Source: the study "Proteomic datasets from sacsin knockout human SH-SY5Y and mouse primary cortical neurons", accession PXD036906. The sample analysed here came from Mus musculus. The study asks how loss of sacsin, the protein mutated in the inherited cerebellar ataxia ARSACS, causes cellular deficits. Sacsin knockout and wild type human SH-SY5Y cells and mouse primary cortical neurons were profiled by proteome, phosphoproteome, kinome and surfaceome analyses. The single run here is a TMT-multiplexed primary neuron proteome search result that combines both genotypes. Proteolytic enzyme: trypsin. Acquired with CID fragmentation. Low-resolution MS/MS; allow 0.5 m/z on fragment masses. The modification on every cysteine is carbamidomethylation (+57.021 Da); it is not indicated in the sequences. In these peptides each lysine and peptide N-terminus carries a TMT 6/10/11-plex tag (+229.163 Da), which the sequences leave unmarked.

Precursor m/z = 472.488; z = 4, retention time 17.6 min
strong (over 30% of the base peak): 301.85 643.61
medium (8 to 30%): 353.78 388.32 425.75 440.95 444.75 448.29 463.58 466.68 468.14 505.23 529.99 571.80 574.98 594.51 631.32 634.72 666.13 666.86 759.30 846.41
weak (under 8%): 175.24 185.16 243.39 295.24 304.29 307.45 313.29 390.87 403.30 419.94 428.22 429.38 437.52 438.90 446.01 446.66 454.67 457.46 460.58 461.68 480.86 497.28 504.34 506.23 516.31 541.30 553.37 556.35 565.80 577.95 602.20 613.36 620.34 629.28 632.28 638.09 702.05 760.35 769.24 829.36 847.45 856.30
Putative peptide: TGPAGSEYRHPGASDR 0.99
Monoisotopic mass: 1885.9234 Da
Intensity explained: 59%
Bond coverage: 11 of 15
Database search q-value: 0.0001
From protein: Pleiotropic regulator 1 (Plrg1, Q922V4)
Protein's organism: Mus musculus
Measured neutral mass: 1885.923 Da
Order taken from the database: T1-G2, Y8-R9, A13-D15
Peak annotations: 175.24 -> y1, 301.85 -> y6²⁺, 353.78 -> y9³⁺, 388.32 -> b2, 425.75 -> y11³⁺, 444.75 -> y12³⁺, 448.29 -> y4, 468.14 -> precursor-H2O⁴⁺, 505.23 -> y5, 506.23 -> y5 isotope, 529.99 -> y9²⁺, 556.35 -> b4, 571.80 -> b15³⁺, 574.98 -> b9²⁺, 594.51 -> y10²⁺, 602.20 -> y6, 613.36 -> b5, 643.61 -> b10²⁺, 702.05 -> y13²⁺, 829.36 -> b7